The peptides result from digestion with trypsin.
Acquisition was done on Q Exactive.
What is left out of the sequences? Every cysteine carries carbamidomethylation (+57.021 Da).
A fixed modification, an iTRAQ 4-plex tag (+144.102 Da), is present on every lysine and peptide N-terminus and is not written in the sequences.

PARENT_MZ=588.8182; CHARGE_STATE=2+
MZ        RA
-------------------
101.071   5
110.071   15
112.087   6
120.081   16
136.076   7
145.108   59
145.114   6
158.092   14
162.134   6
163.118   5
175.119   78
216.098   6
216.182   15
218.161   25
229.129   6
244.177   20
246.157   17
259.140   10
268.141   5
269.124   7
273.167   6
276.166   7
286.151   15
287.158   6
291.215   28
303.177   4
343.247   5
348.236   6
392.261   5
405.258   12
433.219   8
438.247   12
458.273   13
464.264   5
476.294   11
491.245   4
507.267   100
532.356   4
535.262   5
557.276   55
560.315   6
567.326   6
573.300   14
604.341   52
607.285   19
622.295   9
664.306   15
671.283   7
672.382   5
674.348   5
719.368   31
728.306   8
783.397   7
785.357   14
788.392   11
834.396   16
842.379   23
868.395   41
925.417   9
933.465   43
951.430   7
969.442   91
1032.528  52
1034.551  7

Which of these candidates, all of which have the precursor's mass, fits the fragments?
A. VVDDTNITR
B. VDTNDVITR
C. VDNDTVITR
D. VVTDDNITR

Option: A; peptide: VVDDTNITR. b and y ions that find a matching peak: 12 for A, 5 for B, 5 for C and 8 for D.

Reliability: 0.99
Fragment matches:
175.119,y1
276.166,y2
604.341,y5
719.368,y6
834.396,y7
933.465,y8
244.177,b1
343.247,b2
458.273,b3
573.300,b4
674.348,b5
788.392,b6
158.092,y1-NH3
259.140,y2-NH3
216.182,a1
112.087,R-NH3 immonium
145.108,whole tag